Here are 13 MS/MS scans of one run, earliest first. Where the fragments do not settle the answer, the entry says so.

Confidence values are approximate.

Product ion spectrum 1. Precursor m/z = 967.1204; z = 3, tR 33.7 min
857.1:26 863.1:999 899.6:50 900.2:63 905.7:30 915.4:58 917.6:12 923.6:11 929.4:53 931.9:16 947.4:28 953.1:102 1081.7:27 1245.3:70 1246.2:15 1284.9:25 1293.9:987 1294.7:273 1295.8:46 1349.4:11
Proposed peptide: [+43.0058]-AAQPPTETAESSQAEEEKDAVDEAKPK
Confidence in the match: 35%
Identified fragments:
- y24+++, 863.1
- y25+++, 905.7
- y26+++, 929.4
- y20++, 1081.7
- y23++, 1245.3
- y24++, 1293.9

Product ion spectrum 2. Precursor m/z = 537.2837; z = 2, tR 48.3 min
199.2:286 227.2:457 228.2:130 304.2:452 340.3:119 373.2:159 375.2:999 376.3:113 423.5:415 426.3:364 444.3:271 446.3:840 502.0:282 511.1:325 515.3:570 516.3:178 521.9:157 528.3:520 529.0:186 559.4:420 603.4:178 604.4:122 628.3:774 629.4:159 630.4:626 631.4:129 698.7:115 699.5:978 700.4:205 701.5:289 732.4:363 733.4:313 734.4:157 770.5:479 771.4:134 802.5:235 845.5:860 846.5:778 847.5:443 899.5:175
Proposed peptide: [+43.0058]-DITAALAAER
Confidence in the match: 85%
Chemical formula: C44H76N14O17
Share of listed intensity explained: 61%
Cleavages seen: 8 of 9
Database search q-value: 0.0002
Stretches of unproven order: D1-I2
Identified fragments:
- y2, 304.2
- b3, 373.2
- y3, 375.2
- y3 isotope, 376.3
- b4-H2O, 426.3
- b4, 444.3
- y4, 446.3
- b5, 515.3
- b5 isotope, 516.3
- p-H2O++, 528.3
- y5, 559.4
- b6, 628.3
- b6 isotope, 629.4
- y6, 630.4
- y6 isotope, 631.4
- b7, 699.5
- b7 isotope, 700.4
- y7, 701.5
- b8, 770.5
- b8 isotope, 771.4
- y8, 802.5
- b9, 899.5

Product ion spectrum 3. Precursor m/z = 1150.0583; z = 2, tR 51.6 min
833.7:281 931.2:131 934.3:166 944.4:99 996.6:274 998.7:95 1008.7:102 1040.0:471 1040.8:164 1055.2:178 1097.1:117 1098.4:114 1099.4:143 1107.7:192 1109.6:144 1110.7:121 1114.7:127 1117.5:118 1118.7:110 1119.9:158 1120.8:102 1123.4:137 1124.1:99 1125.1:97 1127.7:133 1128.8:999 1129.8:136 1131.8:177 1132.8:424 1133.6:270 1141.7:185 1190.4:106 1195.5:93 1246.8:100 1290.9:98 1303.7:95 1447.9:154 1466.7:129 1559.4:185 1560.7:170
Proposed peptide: [+43.0058]-FIEAGQYNSHLYGTSVQSVR
Confidence in the match: 35%
Identified fragments:
- y8, 833.7
- y17++, 934.3
- y9, 996.6
- y18++, 998.7
- y19++, 1055.2
- y10, 1109.6
- y10 isotope, 1110.7
- b10, 1190.4
- y11, 1246.8
- b11, 1303.7
- y13, 1447.9
- b12, 1466.7

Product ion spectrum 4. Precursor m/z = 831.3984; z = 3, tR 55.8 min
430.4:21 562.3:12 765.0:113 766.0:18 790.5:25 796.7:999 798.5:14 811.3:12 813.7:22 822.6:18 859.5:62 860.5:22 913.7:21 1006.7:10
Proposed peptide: [+57.0215]-VFEEMNVDLQEELPSLWNSR
Confidence in the match: 20%
Not ruled out: VFEEM[+57.0215]NVDLQEELPSLWNSR 5%
Identified fragments for the first candidate:
- y7++, 430.4
- b6-NH3, 790.5
- y7, 859.5
- y7 isotope, 860.5

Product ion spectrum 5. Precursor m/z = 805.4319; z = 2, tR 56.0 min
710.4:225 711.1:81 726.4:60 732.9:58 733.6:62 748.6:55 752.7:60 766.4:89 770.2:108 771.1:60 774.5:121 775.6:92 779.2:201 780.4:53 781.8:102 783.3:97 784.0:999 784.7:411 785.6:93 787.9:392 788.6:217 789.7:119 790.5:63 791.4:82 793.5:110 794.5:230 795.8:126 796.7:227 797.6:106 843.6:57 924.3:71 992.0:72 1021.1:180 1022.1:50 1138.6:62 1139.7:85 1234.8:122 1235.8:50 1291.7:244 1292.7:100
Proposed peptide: [+43.0058]-FKGPFTDVVTTNLK
Confidence in the match: 40%
Identified fragments:
- y13++, 710.4
- y7, 774.5
- p-H2O++, 796.7
- y11, 1234.8
- y11 isotope, 1235.8
- y12, 1291.7
- y12 isotope, 1292.7

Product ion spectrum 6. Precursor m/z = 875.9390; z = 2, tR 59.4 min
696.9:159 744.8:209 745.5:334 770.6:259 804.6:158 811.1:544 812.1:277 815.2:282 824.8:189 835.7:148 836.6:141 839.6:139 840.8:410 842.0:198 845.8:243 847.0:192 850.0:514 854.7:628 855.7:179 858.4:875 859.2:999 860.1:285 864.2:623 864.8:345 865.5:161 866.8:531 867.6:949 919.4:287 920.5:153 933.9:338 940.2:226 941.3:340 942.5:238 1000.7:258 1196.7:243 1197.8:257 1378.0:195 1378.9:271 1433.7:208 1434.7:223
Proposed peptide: no reliable match

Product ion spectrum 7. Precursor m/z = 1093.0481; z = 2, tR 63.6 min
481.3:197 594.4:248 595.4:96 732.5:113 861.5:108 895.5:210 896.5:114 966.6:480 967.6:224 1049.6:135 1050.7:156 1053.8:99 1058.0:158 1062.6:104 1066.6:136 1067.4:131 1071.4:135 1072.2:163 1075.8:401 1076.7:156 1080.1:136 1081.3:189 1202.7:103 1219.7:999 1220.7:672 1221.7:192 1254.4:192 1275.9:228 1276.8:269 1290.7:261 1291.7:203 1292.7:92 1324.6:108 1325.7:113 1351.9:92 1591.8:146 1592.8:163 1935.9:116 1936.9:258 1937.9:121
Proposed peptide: [+43.0058]-PGGLLLGDEAPNFEANTTIGR
Confidence in the match: 40%
Identified fragments:
- b5, 481.3
- b6, 594.4
- b6 isotope, 595.4
- y7, 732.5
- y8, 861.5
- b9, 895.5
- b9 isotope, 896.5
- b10, 966.6
- b10 isotope, 967.6
- y11-NH3, 1202.7
- y11, 1219.7
- y11 isotope, 1220.7
- y12, 1290.7
- y12 isotope, 1291.7
- b13, 1324.6
- b13 isotope, 1325.7
- y15, 1591.8
- y15 isotope, 1592.8
- b19-H2O, 1935.9
- b19-NH3, 1936.9
- b19-NH3 isotope, 1937.9

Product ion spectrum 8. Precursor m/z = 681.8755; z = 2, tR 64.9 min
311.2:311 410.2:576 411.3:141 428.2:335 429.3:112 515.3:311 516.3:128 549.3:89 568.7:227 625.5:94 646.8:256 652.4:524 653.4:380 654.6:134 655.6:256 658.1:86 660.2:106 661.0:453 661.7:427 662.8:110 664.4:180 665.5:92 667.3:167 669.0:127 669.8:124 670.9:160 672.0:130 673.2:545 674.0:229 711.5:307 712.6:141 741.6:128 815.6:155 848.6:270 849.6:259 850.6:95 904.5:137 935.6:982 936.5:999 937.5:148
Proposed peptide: [+43.0058]-AITVSPVPFFNK
Confidence in the match: 35%
Identified fragments:
- b3-H2O, 311.2
- b4-H2O, 410.2
- b4-H2O isotope, 411.3
- b4, 428.2
- b4 isotope, 429.3
- b5, 515.3
- b5 isotope, 516.3
- y5, 652.4
- p-H2O++, 673.2
- b7, 711.5
- b7 isotope, 712.6
- y7, 848.6
- y8, 935.6

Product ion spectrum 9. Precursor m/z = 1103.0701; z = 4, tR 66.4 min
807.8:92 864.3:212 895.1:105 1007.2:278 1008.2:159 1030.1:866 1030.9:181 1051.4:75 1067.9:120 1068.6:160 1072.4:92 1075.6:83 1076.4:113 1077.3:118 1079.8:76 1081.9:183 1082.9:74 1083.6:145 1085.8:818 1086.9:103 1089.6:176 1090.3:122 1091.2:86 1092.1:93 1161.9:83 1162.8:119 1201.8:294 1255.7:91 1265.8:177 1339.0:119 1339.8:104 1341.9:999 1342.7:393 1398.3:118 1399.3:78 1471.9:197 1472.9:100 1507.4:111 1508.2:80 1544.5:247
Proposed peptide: AAKVIKTLTEINIAFLPYESQVYSLDSADSFQSFYSPHK as its M+1 isotope
Confidence in the match: 55%
Identified fragments:
- b16++, 864.3
- y23+++, 895.1
- b30+++, 1090.3
- y30+++, 1161.9
- b12-NH3, 1265.8
- y23++, 1341.9
- y24++, 1398.3
- y25++, 1471.9
- y26++, 1507.4

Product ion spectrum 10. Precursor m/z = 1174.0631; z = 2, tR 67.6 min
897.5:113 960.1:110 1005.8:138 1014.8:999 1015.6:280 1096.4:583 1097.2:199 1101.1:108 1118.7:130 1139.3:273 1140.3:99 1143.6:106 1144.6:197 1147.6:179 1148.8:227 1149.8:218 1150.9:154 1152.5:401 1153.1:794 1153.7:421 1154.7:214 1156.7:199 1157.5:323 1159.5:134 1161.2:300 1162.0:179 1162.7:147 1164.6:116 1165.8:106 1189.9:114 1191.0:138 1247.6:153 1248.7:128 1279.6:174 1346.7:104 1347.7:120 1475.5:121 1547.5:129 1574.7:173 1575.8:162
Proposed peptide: [+43.0058]-LYPWGIVEVENQAHC[+57.0215]DFVK
Confidence in the match: 35%
Identified fragments:
- y17++, 1014.8
- y18++, 1096.4
- y9, 1118.7
- y10, 1247.6
- y10 isotope, 1248.7
- y11, 1346.7
- y12, 1475.5
- y13, 1574.7
- y13 isotope, 1575.8

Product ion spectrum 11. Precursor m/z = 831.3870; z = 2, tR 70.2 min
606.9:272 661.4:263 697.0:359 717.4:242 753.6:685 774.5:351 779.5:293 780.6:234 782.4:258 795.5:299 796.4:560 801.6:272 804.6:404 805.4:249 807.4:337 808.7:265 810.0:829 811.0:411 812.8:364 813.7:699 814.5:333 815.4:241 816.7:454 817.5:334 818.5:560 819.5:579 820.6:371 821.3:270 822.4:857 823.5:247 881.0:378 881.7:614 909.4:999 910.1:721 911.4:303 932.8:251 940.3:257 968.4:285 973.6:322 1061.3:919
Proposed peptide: none found

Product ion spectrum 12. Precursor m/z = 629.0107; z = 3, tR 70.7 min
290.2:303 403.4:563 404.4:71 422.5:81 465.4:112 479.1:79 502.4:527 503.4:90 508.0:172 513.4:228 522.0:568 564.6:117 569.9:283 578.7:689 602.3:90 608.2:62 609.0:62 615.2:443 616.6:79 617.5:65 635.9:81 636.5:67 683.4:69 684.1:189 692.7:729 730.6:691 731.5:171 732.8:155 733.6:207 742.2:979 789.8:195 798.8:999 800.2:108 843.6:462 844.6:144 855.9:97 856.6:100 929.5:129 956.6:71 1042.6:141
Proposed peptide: GHYTIGK[+43.0058]EIIDLVLDR
Confidence in the match: 75%
Not ruled out: [+43.0058]-GHYTIGKEIIDLVLDR 10%
Identified fragments for the first candidate:
- y2, 290.2
- y3, 403.4
- y3 isotope, 404.4
- y7++, 422.5
- b8++, 465.4
- y8++, 479.1
- y4, 502.4
- y4 isotope, 503.4
- b9++, 522.0
- y14+++, 564.6
- b10++, 578.7
- y5, 615.2
- b11++, 635.9
- b12-H2O++, 683.4
- b12++, 692.7
- y6, 730.6
- y6 isotope, 731.5
- b13++, 742.2
- b14-H2O++, 789.8
- b14++, 798.8
- b7, 800.2
- y7, 843.6
- y7 isotope, 844.6
- b15++, 855.9
- b8, 929.5
- y8, 956.6
- b9, 1042.6

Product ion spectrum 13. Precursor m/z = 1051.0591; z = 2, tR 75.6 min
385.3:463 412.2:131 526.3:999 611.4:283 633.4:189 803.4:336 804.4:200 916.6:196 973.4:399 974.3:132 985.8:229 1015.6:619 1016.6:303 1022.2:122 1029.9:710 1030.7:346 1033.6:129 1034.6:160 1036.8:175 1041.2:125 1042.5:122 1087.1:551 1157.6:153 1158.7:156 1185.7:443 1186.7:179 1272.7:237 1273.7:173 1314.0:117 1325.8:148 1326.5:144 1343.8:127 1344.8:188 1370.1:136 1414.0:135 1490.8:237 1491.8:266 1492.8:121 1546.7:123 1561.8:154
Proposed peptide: [+43.0058]-IAALQAFADQLIAVDHYAK
Confidence in the match: 85%
Chemical formula: C96H149N25O28
Share of listed intensity explained: 38%
Cleavages seen: 10 of 18
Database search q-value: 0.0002
Stretches of unproven order: A2-L4, Q10-L11, A13-V14, D15-K19
Identified fragments:
- b4, 412.2
- b6, 611.4
- y5, 633.4
- y7, 803.4
- y7 isotope, 804.4
- y8, 916.6
- y18++, 973.4
- y10, 1157.6
- b11, 1185.7
- b11 isotope, 1186.7
- y11, 1272.7
- y11 isotope, 1273.7
- y12-H2O, 1325.8
- y12, 1343.8
- y13, 1490.8
- y13 isotope, 1491.8
- y14, 1561.8

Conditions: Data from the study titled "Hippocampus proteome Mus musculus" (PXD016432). Sample: Mus musculus. Hippocampus total protein extracted, in-solution digested with trypsin/LysC; nanoLC C18 gradient 3–40% acetonitrile over 50 min, Orbitrap Fusion, data-dependent top-40 CID/HCD; MaxQuant label-free quantification. The proteins underwent trypsin digestion. Tandem mass spectra were obtained on Orbitrap Fusion ETD by means of CID fragmentation. Fragment masses are of low resolution, good to about 0.5 m/z.